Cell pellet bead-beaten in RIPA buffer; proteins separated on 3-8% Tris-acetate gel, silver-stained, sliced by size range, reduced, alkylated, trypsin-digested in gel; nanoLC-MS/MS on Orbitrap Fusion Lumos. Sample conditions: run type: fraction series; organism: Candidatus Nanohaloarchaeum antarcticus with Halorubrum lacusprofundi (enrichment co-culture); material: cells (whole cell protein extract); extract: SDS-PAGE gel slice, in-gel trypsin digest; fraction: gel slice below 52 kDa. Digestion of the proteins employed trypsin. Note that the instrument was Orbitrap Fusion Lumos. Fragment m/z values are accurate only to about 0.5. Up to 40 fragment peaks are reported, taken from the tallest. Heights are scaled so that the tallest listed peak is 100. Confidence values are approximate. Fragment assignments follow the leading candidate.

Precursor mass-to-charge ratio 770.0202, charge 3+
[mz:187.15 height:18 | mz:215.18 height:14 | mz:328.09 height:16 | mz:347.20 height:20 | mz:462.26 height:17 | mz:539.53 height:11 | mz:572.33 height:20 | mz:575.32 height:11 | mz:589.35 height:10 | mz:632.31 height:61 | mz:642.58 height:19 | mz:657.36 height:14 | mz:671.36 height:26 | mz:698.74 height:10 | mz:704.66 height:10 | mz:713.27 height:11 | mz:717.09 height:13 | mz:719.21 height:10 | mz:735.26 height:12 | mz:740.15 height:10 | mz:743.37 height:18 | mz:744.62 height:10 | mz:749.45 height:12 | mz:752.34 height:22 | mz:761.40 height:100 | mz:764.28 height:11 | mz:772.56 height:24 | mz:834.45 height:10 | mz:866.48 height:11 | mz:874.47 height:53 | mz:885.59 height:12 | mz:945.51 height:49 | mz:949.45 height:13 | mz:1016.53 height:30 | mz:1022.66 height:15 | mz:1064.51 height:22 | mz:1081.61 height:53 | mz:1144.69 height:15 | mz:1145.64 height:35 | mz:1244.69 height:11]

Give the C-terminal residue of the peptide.
R = arginine.

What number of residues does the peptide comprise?
21 residues.

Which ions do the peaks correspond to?
187.15 (a2) | 215.18 (b2) | 328.09 (b3) | 347.20 (y3) | 462.26 (y4) | 572.33 (b5) | 575.32 (y5) | 632.31 (y6) | 671.36 (b6) | 743.37 (y7-H2O) | 761.40 (y7) | 764.28 (precursor-H2O^3) | 834.45 (b7) | 874.47 (y8) | 945.51 (y9) | 949.45 (b8) | 1016.53 (y10) | 1064.51 (b9) | 1145.64 (y11) | 1244.69 (y12)

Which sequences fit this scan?
DVLEDVYDDVEAAIEGLDGDR [99%]

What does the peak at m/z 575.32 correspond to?
m/z 575.32 is labelled y5, which refers to the last 5 residues (LDGDR), charge 1+.

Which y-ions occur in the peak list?
y3, y4, y5, y6, y7, y8, y9, y10, y11 and y12.